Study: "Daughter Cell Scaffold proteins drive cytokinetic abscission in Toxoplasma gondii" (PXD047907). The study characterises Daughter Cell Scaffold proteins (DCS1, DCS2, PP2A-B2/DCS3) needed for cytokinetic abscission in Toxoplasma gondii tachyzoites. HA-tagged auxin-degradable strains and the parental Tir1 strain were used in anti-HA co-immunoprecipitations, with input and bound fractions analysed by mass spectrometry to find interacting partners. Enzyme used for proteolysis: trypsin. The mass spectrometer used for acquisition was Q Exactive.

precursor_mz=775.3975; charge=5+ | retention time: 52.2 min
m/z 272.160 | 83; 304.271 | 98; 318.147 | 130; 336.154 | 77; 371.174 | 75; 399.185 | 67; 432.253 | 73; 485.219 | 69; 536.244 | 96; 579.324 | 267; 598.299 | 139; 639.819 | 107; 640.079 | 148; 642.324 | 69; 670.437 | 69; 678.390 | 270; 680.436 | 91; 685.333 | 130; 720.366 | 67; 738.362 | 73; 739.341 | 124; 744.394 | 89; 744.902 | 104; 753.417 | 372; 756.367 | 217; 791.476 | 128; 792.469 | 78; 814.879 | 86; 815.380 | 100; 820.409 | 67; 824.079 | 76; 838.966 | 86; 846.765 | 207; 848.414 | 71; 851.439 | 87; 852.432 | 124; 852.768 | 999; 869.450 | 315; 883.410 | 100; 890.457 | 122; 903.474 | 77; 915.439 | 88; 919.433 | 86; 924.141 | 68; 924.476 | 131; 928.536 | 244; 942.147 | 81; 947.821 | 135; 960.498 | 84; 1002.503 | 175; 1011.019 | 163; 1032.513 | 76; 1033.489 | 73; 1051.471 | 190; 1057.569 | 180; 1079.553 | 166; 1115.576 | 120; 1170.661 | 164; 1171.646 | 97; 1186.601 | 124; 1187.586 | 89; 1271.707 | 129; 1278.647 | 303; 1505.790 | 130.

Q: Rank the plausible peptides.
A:
  IASPLC(cam)NLYATLPTEAHTDEGLPHTLEHLVFLGSR (confidence 99%)

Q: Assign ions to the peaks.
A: y4 at 432.253, y5 at 579.324, y6 at 678.390, y7 at 791.476, y8 at 928.536, y9 at 1057.569, y10 at 1170.661, y11 at 1271.707, y13++ at 753.417, y17++ at 960.498, y18++ at 1011.019, y19++ at 1079.553, y22+++ at 820.409, y23++ at 1278.647, y23+++ at 852.768, y24+++ at 890.457, y25+++ at 924.141, y26+++ at 947.821, b3 at 272.160, b6 at 642.324, b7 at 756.367, b8 at 869.450, b9 at 1032.513, y13-NH3++ at 744.902, y18-NH3++ at 1002.503, b7-H2O at 738.362, b7-NH3 at 739.341, b8-H2O at 851.439, b8-NH3 at 852.432, b11-H2O at 1186.601, b11-NH3 at 1187.586, YAT internal at 336.154, PLC(cam) internal at 371.174, PTEA internal at 399.185, PLC(cam)N internal at 485.219, PTEAH internal at 536.244, PLC(cam)NL internal at 598.299, y25+++ iso1 at 924.476

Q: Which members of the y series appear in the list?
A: y4, y5, y6, y7, y8, y9, y10, y11, y13, y17, y18, y19, y22, y23, y24, y25 and y26.